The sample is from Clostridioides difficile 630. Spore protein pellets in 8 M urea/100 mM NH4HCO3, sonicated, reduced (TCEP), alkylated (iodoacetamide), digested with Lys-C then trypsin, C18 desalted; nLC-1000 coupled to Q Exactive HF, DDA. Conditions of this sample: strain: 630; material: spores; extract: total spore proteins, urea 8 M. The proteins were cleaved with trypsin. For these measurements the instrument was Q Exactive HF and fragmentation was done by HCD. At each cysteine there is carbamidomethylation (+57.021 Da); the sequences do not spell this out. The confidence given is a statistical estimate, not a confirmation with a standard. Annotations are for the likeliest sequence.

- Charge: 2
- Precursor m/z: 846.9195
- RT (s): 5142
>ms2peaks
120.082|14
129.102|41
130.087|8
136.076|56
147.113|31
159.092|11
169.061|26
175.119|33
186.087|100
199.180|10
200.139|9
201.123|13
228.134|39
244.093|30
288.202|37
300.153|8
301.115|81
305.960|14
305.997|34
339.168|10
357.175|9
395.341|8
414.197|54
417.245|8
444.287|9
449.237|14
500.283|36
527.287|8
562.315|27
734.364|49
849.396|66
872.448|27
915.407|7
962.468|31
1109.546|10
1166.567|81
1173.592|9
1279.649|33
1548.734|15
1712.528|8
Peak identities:
- F immonium, 120.082
- y1-18, 129.102
- y1-17, 130.087
- y1, 147.113
- b2-17, 169.061
- b2, 186.087
- y2-18, 200.139
- y2-17, 201.123
- ADI internal, 300.153
- b3, 301.115
- b4, 414.197
- y5, 449.237
- b5, 527.287
- y6, 562.315
- y8, 734.364
- y9, 849.396
- y10, 962.468
- y11, 1109.546
- y12, 1166.567
- y13, 1279.649
First choice: NADIIGFLDGDLGSSAK
Confidence: very likely, 90%
PTMs: none
Molecular formula: C73H117N19O27
Cleavages seen: 11 of 16
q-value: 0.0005
Source protein: Glucosyl-3-phosphoglycerate synthase (CD630_12170, Q18B77)
Residues: 82-98